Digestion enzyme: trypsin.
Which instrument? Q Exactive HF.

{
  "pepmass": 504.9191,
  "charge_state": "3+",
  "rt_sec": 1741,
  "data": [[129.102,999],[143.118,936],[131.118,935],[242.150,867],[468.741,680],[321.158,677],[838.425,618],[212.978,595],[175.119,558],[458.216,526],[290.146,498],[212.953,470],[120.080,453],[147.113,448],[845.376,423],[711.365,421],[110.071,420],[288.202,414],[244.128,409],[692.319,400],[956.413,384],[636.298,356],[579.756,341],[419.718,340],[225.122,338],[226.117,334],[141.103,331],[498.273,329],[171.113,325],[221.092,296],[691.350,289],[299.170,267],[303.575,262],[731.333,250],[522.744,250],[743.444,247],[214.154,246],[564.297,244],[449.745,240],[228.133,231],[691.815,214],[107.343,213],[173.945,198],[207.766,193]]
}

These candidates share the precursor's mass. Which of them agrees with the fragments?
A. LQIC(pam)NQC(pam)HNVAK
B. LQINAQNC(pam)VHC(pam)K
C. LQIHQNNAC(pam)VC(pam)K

B
Matched b and y ions by option: 4 for A, 9 for B and 5 for C.

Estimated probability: 99%
Peak labels:
- 110.071: immonium H
- 129.102: y1-H2O
- 147.113: y1
- 214.154: a2
- 225.122: b2-NH3
- 242.150: b2
- 299.170: INA internal
- 321.158: y2
- 458.216: y3
- 522.744: y8++
- 579.756: y9++
- 636.298: y10++
- 691.815: y11-NH3++
- 731.333: y5
- 845.376: y6
- 956.413: y7-NH3